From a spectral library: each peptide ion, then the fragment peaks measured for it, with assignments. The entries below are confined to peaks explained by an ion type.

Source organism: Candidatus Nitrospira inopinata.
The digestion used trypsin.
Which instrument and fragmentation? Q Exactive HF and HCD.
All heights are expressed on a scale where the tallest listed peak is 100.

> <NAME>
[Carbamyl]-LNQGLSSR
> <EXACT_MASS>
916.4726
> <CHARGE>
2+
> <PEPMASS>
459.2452
        m/z  I(rel) [%]       label
    761.392          44          y7
    744.365          15       y7-17
    647.349          42          y6
    630.321          14       y6-17
    629.338           4       y6-18
    519.290          94          y5
    502.263           3       y5-17
    462.268          20          y4
    456.220           7          b4
    439.195           3       b4-17
    382.173           3       b3-17
    381.199           3        y7^2
    349.184          59          y3
    332.157           6       y3-17
    331.173           3       y3-18
    315.173          15     y6-18^2
    300.131           3     int NQG
    271.141          13          b2
    262.151          14          y2
    254.114           5       b2-17
    245.125           4       y2-17
    243.109          19      int NQ
    215.115           4   int NQ-28
    175.119          25          y1
    171.113           3      int GL
    158.093           6       y1-17
    157.097          38          b1
    129.103          88          a1
    112.088           3 immonium R-17
    101.072          11  immonium Q
     87.056          20  immonium N
     86.097         100 immonium L/I
     84.045           6 immonium Q-17
Probability correct: 85%

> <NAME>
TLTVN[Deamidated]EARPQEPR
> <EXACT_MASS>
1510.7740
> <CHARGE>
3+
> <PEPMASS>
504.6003
        m/z  I(rel) [%]       label
   1080.512           3       y9-17
   1079.523           1       y9-18
    836.440           2       y7-17
    765.406           1       y6-17
    705.874           3       y12^2
    696.869           1    y12-18^2
    649.331          61       y11^2
    640.325           2    y11-18^2
    626.327          10          y5
    598.807          19       y10^2
    549.272          45        y9^2
    540.759           4     y9-17^2
    540.264           2     y9-18^2
    498.597           1   prec-18^3
    491.758          30        y8^2
    482.752           2     y8-18^2
    472.216           1 int N[Deamidated]EAR
    427.237          16        y7^2
    401.215           2          y3
    355.162           1     int PQE
    316.187           3          b3
    298.177           5       b3-18
    272.172          58          y2
    255.146           4       y2-17
    254.163           1       y2-18
    245.077           1 int N[Deamidated]E
    215.140          23          b2
    201.124           4      int TV
    197.129           1       b2-18
    187.144         100          a2
    183.113           2   int TV-18
    175.119          10          y1
    173.129          14   int TV-28
    158.093           1       y1-17
    112.087           2 immonium R-17
Probability correct: 99%

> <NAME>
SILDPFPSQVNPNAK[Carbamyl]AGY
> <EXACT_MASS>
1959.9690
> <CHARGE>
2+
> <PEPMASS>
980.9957
        m/z  I(rel) [%]       label
   1480.747          12         b14
   1271.602           7      y12-17
   1198.613          32         b11
   1181.595           7      b11-17
   1180.608           9      b11-18
   1084.569          28         b10
   1066.556           7      b10-18
    985.503          13          b9
    763.374          25          y7
    746.346          13       y7-17
    673.358          44          b6
    656.343          26  int PFPSQV
    655.348          12       b6-18
    557.272          12   int PFPSQ
    525.279          15 int PNAK[Carbamyl]A
    481.242          16          y4
    464.215          12       y4-17
    454.242          22 int PNAK[Carbamyl]
    429.237          31          b4
    425.215          73    int VNPN
    412.220          21    int PSQV
    397.184          13    int NPNA
    360.156          13     int DPF
    332.162          11     int FPS
    314.208          18          b3
    314.183           8 int AK[Carbamyl]A
    313.152          21     int PSQ
    310.140          15          y3
    300.168          17 int K[Carbamyl]AG
    295.141          12  int PSQ-18
    283.141          33     int PNA
    239.103          36          y2
    201.124          89          b2
    182.082          40          y1
    173.129         100          a2
    136.076          23  immonium Y
Probability correct: 90%